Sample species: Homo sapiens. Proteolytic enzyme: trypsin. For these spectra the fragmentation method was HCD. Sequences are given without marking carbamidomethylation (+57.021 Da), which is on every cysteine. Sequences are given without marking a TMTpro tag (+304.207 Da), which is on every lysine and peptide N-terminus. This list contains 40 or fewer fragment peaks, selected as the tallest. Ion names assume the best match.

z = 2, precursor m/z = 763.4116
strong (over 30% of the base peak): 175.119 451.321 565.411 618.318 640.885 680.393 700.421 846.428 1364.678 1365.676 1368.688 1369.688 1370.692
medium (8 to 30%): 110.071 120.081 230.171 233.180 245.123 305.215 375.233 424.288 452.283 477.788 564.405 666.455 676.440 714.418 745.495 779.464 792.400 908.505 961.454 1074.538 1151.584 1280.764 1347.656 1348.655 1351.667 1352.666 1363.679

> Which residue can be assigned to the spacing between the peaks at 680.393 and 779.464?
Gap: 99.071 | Match: valine (V) | Residue mass: 99.068

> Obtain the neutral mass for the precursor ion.
In daltons, 1524.809, from (m/z − 1.00728) × 2.

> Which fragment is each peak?
120.08: Imm-F
175.12: y1
245.12: y2-NH3
305.22: cleaved tag
375.23: y3
424.29: a1
452.28: b1
618.32: y5
680.39: b3
779.46: b4
846.43: y7
908.51: b5
961.45: y8
1074.54: y9
1151.58: b7

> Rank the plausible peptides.
FLDVENELSR [very high]

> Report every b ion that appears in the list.
b1, b3, b4, b5 and b7.

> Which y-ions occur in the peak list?
y1, y3, y5, y7, y8 and y9.

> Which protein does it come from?
Centromere protein F (CENPF, P49454), residues 1897 to 1906.